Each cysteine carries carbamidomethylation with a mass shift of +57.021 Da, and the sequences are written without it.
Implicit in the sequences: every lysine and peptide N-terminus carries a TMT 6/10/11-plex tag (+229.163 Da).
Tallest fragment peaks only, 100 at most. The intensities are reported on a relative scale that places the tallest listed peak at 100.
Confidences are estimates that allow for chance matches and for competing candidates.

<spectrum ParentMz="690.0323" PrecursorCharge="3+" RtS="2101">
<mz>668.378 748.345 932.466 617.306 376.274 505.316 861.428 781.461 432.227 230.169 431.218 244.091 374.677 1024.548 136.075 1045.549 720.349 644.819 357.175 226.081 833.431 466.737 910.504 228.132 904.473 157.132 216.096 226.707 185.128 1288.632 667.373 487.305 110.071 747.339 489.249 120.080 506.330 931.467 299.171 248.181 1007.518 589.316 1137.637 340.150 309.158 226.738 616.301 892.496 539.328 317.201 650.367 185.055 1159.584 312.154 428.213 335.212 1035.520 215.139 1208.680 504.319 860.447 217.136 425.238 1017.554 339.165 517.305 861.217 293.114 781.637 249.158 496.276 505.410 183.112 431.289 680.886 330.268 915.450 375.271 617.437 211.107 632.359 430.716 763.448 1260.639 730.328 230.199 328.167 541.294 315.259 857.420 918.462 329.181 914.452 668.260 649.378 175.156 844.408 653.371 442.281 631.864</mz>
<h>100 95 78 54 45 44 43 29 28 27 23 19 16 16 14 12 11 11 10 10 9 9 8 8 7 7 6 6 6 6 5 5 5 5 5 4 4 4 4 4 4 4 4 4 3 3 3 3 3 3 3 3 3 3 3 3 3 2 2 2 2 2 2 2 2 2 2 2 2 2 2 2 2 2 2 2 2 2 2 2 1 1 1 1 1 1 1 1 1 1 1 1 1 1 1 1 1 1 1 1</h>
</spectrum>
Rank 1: SNGQMLAINEIYEK (confidence 0.90)
Matched intensity: 36%; Neutral mass: 2067.075 Da; Residues the ladder does not order: N2-L6
Annotation:
668.378 → y3
376.274 → y1
505.316 → y2
781.461 → y4
230.169 → intact tag
1024.548 → y6
136.075 → Y immonium
357.175 → internal INE
910.504 → y5
487.305 → y2-H2O
299.171 → internal AIN
1007.518 → y6-NH3
1137.637 → y7
892.496 → y5-H2O
317.201 → b1
650.367 → y3-H2O
428.213 → internal AINE
1208.680 → y8
860.447 → b6
339.165 → internal INE-H2O
763.448 → y4-H2O
730.328 → b5-NH3
914.452 → b7-NH3

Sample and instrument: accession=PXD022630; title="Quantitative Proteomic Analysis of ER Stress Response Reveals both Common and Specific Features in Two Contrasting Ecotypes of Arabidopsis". The sample was sourced from Arabidopsis thaliana. Recorded for this sample: material: whole seedlings. Cleavage enzyme: trypsin. Instrument = Q Exactive; fragmentation = HCD.